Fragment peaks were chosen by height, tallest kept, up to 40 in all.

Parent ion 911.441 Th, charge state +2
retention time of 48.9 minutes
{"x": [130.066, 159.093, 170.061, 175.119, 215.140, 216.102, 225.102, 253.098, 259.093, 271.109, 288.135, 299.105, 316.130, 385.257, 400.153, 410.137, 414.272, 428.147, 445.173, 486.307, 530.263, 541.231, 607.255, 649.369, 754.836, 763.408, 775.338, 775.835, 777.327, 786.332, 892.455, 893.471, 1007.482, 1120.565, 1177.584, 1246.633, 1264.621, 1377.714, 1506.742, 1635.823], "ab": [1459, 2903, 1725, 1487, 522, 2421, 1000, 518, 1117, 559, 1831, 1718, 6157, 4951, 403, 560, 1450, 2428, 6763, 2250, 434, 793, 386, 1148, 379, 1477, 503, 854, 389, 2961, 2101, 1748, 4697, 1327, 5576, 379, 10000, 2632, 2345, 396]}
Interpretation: WEEISGLDENYTPIR (very high)
Modifications: none
Matched intensity: 71%
Backbone bonds with an ion: 12 of 14
Protein's organism: Homo sapiens
Peak annotations:
1264.621,y11
445.173,b3
316.130,b2
1177.584,y10
385.257,y3
1007.482,y8
159.093,imm W
1377.714,y12
1506.742,y13
486.307,y4
892.455,y7
288.135,a2
175.119,y1
763.408,y6
1120.565,y9
649.369,y5
259.093,int EE

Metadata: The origin of the sample is Homo sapiens. For these spectra the fragmentation method was HCD.